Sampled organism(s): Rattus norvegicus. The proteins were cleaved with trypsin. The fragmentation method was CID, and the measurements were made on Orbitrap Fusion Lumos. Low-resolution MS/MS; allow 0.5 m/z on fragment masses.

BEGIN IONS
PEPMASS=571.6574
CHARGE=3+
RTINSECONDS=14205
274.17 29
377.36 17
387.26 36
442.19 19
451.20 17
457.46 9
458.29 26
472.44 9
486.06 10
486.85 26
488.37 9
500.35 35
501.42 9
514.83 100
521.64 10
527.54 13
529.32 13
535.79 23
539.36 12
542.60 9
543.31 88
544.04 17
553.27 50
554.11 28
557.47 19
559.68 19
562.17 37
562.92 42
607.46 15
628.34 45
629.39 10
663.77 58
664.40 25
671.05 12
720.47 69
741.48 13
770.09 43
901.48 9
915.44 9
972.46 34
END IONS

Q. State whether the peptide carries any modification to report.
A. Yes. On the peptide: a TMT 6/10/11-plex tag on the N-terminus.

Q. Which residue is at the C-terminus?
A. R, arginine.

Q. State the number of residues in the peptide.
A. A total of 12 residues.

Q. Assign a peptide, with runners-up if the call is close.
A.
* [+229.1629]-FYMTEAIQLIVR (prob. 99%)

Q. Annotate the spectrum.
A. 274.17 is y2 | 377.36 is b1 | 387.26 is y3 | 486.85 is b6(2+) | 500.35 is y4 | 501.42 is y4+i | 543.31 is b7(2+) | 607.46 is b8(2+) | 628.34 is y5 | 629.39 is y5+i | 663.77 is b9(2+) | 720.47 is b10(2+) | 741.48 is y6 | 770.09 is b11(2+) | 901.48 is b5 | 972.46 is b6

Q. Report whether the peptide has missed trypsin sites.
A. No site was missed.